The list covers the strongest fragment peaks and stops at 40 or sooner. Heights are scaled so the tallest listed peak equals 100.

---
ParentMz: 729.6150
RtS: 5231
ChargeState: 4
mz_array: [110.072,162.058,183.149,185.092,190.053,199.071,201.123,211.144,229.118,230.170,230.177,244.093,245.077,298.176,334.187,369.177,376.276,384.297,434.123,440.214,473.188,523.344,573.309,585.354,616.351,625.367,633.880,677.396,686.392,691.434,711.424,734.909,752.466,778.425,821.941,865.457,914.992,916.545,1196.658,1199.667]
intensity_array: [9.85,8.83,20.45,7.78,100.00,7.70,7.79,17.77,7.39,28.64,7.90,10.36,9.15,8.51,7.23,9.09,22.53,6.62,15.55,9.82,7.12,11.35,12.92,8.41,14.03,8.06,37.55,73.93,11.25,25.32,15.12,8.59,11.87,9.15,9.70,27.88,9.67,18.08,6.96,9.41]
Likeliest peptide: [Acetyl]-M[Oxidation]EDLDQSPLVSSSDSPPRPQPAFK[TMT6plex], probability 99%
Precursor mass error: +3.0 ppm
Explained intensity: 79%
Bonds covered: 14 of 23
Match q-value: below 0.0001
Source protein: Reticulon-4 (RTN4, Q9NQC3)
Position in protein: 1-24
Peak assignments: 162.058: a1; 183.149: internal-PL-CO; 185.092: internal-SP; 190.053: b1; 201.123: internal-DL-CO; 211.144: internal-PL; 229.118: internal-DL; 230.170: intact tag; 244.093: internal-DQ; 245.077: internal-ED; 298.176: internal-SPL; 376.276: y1; 434.123: b3; 473.188: internal-EDLD; 523.344: y2; 585.354: y8 2+; 625.367: y9-NH3 2+; 633.880: y9 2+; 677.396: y10 2+; 691.434: y4; 734.909: y11 2+; 778.425: y12 2+; 821.941: y13 2+; 865.457: y14 2+; 914.992: y15 2+; 916.545: y6

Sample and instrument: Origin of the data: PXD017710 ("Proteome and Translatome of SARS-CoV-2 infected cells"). Source species: Homo sapiens. The sample: run type: fraction series; material: cells; fraction: 3. Proteins were digested with trypsin. Acquisition: HCD on Q Exactive HF.